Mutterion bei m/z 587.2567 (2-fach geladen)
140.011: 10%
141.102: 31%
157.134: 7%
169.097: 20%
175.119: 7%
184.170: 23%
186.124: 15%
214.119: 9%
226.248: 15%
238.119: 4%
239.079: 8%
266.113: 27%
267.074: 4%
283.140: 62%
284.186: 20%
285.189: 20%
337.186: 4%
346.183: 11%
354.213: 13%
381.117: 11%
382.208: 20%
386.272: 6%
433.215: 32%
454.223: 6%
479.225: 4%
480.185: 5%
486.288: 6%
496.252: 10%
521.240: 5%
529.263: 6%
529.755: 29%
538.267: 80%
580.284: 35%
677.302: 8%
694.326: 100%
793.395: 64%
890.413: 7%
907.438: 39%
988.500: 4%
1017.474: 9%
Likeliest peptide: S[Phospho]VNVNFSGNR, 0.99
PTMs: phosphorylation on S1
Elemental formula: C45H73N16O19P
Calculated monoisotopic mass: 1172.4976 Da
Error: +1.1 ppm
Intensity explained: 71%
Bond coverage: 7 of 9
Neutral mass: 1172.499 Da
Order not fixed by the main ion series: S1-V2, G8-N9
Fragment matches:
175.119 → y1 +R
346.183 → y3 +GN
433.215 → y4 +S
580.284 → y5 +F
694.326 → y6 +N
793.395 → y7 +V
907.438 → y8 +N
454.223 → y8++
267.074 → b2 +S[Phospho]V
381.117 → b3 +N
480.185 → b4 +V
677.302 → y6-NH3
890.413 → y8-NH3
988.500 → y9-H2O
169.097 → b2-H3PO4
283.140 → b3-H3PO4
382.208 → b4-H3PO4
496.252 → b5-H3PO4
140.011 → a1
239.079 → a2
538.267 → precursor-H3PO4++
186.124 → internal-VN-CO
214.119 → internal-VN

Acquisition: The origin of the sample is Arabidopsis thaliana. Protease used: trypsin. Setup: Q Exactive, HCD.